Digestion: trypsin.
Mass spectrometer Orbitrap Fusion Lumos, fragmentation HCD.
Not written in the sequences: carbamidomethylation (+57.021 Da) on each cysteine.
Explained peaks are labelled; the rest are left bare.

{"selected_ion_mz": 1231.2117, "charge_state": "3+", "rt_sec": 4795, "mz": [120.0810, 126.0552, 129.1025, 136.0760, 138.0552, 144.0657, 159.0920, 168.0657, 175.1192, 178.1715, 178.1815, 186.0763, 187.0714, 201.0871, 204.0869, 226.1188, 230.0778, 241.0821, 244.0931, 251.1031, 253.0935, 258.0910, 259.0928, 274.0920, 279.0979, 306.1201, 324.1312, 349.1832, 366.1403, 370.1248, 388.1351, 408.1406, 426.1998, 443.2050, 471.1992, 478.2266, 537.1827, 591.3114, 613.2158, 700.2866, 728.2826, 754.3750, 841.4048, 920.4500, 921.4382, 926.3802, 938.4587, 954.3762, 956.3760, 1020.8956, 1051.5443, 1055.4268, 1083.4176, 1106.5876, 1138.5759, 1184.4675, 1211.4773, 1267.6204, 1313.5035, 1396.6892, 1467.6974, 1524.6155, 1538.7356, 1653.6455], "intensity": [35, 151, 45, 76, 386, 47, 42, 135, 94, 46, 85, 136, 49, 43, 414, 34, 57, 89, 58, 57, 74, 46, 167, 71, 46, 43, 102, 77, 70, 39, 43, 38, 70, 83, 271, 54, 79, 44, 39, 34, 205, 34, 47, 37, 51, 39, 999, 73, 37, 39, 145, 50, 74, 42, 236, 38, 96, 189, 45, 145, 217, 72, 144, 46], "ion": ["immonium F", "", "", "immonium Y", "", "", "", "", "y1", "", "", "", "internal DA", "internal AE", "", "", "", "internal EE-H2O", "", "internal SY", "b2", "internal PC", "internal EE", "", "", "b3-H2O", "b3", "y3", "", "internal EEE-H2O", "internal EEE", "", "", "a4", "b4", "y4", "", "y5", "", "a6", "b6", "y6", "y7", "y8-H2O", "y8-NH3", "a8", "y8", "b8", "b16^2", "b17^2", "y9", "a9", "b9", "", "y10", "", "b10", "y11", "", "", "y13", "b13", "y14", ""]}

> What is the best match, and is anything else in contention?
HDAFPCPEEQGQQEEEELAAEESLPSYLESSR
Estimated probability: 99%

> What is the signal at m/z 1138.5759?
The m/z 1138.5759 peak is y10, meaning the last 10 residues (SLPSYLESSR), charge 1+.